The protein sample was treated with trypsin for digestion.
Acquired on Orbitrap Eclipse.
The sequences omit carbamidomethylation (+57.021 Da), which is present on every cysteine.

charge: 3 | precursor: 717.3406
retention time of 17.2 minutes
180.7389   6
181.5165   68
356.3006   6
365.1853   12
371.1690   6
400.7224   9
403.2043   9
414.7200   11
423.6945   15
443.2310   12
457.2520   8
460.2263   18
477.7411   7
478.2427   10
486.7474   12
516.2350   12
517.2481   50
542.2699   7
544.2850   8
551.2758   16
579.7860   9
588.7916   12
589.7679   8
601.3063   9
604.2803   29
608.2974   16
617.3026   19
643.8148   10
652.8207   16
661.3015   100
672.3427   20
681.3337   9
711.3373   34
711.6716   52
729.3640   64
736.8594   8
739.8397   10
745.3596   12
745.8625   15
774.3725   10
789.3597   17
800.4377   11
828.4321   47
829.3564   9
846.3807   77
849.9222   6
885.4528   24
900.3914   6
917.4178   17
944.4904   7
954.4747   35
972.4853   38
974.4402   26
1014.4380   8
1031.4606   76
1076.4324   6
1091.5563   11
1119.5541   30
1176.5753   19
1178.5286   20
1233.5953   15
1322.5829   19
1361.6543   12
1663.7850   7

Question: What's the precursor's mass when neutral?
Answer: The neutral mass is 2149.000 Da, from (m/z − 1.00728) × 3.

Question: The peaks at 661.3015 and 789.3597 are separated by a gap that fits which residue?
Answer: The spacing comes out at 128.0582. That corresponds to glutamine (Q), residue mass 128.0586.

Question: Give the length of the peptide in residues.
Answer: A total of 27 residues.

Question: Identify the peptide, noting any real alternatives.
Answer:
* RTAGASGAGVGSFGGAGQGSGGGGGGR	0.99

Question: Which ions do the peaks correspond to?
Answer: 365.1853: b9²⁺, 403.2043: y5, 414.7200: b10²⁺, 423.6945: y11²⁺, 443.2310: b11²⁺, 457.2520: b5, 460.2263: y6, 477.7411: b12-H2O²⁺, 486.7474: b12²⁺, 516.2350: y14²⁺, 517.2481: y7, 544.2850: b6, 551.2758: b13-H2O²⁺, 579.7860: b14-H2O²⁺, 588.7916: b14²⁺, 589.7679: y15²⁺, 601.3063: b7, 604.2803: y8, 608.2974: b15-H2O²⁺, 617.3026: b15²⁺, 643.8148: b16-H2O²⁺, 652.8207: b16²⁺, 661.3015: y9, 672.3427: b8, 681.3337: b17²⁺, 711.6716: prec-NH3³⁺, 729.3640: b9, 739.8397: y19²⁺, 745.3596: b18²⁺, 745.8625: b18²⁺ M+1, 789.3597: y10, 800.4377: a10, 828.4321: b10, 829.3564: y11-NH3, 846.3807: y11, 885.4528: b11, 900.3914: y12-NH3, 917.4178: y12, 944.4904: a12, 954.4747: b12-H2O, 972.4853: b12, 974.4402: y13, 1014.4380: y14-NH3, 1031.4606: y14, 1091.5563: a13, 1119.5541: b13, 1176.5753: b14, 1178.5286: y15, 1233.5953: b15, 1322.5829: y17, 1361.6543: b17